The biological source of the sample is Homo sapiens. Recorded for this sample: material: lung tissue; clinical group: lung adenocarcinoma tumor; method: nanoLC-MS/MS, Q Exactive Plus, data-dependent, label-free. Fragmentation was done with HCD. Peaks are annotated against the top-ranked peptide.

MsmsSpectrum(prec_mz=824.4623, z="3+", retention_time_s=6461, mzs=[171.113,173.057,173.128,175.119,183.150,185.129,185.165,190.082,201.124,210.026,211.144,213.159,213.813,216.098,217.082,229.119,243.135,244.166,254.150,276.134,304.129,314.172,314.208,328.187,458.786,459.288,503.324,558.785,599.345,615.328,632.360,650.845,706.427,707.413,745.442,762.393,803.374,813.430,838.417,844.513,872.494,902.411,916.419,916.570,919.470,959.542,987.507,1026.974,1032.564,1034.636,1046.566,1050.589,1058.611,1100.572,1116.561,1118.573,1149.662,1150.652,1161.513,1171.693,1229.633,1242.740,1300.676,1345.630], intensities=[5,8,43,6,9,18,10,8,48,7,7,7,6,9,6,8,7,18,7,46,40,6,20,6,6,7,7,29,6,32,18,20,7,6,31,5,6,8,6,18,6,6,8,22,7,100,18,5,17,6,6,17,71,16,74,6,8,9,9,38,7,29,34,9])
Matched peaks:
503.324 → y4
632.360 → y5 +E
745.442 → y6 +I
844.513 → y7 +V
959.542 → y8 +D
1058.611 → y9 +V
1171.693 → y10 +L
1242.740 → y11 +A
201.124 → b2 +SI
314.208 → b3 +L
872.494 → b8
987.507 → b9 +D
1116.561 → b10 +E
558.785 → b10++
1229.633 → b11 +L
615.328 → b11++
1300.676 → b12 +A
650.845 → b12++
173.128 → a2
185.129 → int LA
185.165 → int LV-CO
213.159 → int LV
229.119 → int DL
243.135 → int EL
314.172 → int ELA
328.187 → int LVD
Best hit: SILMKDLADELALVDVIEDKLK (near certain, 99%)
PTMs: none
Monoisotopic mass: 2470.3604 Da
Precursor mass error: +1.9 ppm
Explained intensity: 64%
Measured neutral mass: 2470.365 Da
Order not shown by the fragments: S1-I2, M4-A8, D19-K22